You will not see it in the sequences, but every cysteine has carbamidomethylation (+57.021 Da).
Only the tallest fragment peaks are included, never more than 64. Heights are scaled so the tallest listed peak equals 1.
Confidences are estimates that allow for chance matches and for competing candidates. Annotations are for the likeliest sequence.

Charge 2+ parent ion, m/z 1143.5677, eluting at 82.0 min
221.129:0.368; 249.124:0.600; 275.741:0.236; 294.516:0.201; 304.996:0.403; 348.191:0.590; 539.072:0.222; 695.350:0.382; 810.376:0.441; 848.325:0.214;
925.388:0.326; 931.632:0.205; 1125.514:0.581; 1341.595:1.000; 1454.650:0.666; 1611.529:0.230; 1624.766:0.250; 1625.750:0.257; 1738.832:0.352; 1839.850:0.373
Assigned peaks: 221.129 [a2] | 249.124 [b2] | 348.191 [b3] | 695.350 [y6] | 810.376 [y7] | 925.388 [y8] | 1125.514 [y10] | 1341.595 [y12] | 1454.650 [y13] | 1624.766 [y15] | 1738.832 [y16] | 1839.850 [y17]
Assignment: TFVVTNGLITDSIDDATYNAR, almost certain, 99%
Modifications: none
Formula: C99H156N26O36
Error: +1.4 ppm
Matched intensity: 75%
Backbone bonds with an ion: 11 of 20

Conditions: Protease used: trypsin. Recorded with HCD fragmentation (instrument: Q Exactive HF-X).